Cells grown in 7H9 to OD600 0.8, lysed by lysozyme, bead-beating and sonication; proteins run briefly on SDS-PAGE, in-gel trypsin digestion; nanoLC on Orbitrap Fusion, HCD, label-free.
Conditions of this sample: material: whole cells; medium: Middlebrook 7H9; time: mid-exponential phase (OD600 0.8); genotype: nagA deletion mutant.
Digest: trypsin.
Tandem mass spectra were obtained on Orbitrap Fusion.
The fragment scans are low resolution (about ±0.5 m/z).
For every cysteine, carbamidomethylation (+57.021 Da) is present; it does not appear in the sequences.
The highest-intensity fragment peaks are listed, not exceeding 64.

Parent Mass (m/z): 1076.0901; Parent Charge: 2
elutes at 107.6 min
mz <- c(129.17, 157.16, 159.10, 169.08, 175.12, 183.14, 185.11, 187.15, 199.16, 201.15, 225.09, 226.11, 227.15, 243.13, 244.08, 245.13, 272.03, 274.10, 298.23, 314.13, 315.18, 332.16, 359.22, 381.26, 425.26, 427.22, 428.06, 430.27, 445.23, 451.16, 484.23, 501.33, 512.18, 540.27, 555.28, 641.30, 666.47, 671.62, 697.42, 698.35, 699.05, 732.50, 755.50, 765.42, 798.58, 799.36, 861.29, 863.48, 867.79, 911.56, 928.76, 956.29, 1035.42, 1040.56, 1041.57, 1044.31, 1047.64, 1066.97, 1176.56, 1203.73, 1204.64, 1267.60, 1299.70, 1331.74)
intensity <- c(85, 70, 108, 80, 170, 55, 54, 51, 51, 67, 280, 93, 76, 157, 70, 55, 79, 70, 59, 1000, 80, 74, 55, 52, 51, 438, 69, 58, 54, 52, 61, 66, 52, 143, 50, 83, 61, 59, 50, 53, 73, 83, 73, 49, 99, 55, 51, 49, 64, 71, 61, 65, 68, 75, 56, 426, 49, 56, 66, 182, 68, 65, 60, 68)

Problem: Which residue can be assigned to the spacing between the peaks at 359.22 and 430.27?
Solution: Peak-to-peak difference 71.05; matches alanine (A), residue mass 71.04.

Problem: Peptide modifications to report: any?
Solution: Yep: acetylation on the N-terminus and oxidation on M13.

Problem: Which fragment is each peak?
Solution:
| m/z | ion |
|---|---|
| 175.12 | y1 +R |
| 359.22 | y3 +AL |
| 430.27 | y4 +A |
| 501.33 | y5 +A |
| 1267.60 | y11 |
| 698.35 | y12 2+ +K |
| 243.13 | b2 +[+42.0106]-TV |
| 314.13 | b3 +A |
| 427.22 | b4 +L |
| 540.27 | b5 +L |
| 641.30 | b6 +T |
| 1047.64 | b9 +DKY |
| 1176.56 | b10 +E |
| 157.16 | y1-H2O |
| 484.23 | y5-NH3 |
| 225.09 | b2-H2O |
| 428.06 | b4 isotope |

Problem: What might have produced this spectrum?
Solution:
* [+42.0106]-TVALLTDKYELTM[+15.9949]LAAALR 99%

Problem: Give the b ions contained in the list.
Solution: b2, b3, b4, b5, b6, b9 and b10.

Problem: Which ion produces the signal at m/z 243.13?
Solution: The annotation at m/z 243.13 is b2, which stands for the first 2 residues (TV), charge 1+.

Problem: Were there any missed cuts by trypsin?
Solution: Missed sites: 1, after K8.

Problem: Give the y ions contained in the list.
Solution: y1, y3, y4, y5, y11 and y12.